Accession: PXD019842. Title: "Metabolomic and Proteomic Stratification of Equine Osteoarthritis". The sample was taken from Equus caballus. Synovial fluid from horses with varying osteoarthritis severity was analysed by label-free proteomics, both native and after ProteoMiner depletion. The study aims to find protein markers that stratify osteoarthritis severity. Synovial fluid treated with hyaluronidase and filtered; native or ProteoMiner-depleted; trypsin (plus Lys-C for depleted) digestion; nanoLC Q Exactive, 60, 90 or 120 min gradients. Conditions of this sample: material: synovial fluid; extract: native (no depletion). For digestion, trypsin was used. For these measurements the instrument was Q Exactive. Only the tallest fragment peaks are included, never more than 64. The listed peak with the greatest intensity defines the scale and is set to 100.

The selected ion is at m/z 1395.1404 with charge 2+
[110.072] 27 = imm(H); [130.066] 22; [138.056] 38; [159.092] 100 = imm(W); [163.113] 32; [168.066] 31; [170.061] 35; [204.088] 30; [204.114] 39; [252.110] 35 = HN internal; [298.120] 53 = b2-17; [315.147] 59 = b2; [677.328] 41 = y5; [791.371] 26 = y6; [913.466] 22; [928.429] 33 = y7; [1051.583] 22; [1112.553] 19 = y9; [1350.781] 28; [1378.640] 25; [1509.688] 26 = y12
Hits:
* WQQGTTFTC(cam)AVMHEALHNHYTEK (prob. 90%)
Mods: carbamidomethylation on C9 | Theoretical neutral mass: 2788.2486 Da | Error: +6.3 ppm | Matched intensity: 56% | Backbone bonds with an ion: 6 of 22 | Precursor neutral mass: 2788.266 Da